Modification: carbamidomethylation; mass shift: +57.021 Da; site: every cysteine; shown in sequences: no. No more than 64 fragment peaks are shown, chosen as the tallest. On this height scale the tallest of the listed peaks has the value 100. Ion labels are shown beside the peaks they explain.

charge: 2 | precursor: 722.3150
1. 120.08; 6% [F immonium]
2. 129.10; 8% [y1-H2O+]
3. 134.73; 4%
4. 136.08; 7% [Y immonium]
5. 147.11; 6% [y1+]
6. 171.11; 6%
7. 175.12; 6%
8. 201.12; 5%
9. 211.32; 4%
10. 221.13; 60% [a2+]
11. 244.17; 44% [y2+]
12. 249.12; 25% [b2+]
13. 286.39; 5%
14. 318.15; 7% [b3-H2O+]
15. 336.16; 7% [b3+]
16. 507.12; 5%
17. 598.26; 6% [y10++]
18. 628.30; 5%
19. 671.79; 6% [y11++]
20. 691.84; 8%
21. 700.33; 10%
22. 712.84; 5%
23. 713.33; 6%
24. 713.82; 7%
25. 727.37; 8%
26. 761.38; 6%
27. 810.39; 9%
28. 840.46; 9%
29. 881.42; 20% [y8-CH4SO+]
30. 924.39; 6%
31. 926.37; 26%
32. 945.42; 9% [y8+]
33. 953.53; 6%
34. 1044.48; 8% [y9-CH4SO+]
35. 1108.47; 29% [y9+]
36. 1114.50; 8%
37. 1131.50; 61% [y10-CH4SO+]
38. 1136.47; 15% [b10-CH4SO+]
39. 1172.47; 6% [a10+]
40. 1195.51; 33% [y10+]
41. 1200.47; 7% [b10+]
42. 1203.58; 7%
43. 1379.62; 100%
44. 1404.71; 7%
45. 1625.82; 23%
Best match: TFSYAGFEM(+15.99)QPK plus a sodium ion in place of a proton (+21.982 Da), site not determined
Estimated probability: 90%

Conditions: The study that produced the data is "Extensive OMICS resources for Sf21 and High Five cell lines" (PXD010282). Species listed for the study: Spodoptera frugiperda and Trichoplusia ni. The sample: strain: High Five; material: cells; extract: tryptic peptides, high pH reversed-phase prefractionated; method: MaxQuant Andromeda peak list, HCD FTMS. Proteins were proteolysed with trypsin. Fragment peaks have been charge-reduced to 1+ wherever their charge could be determined.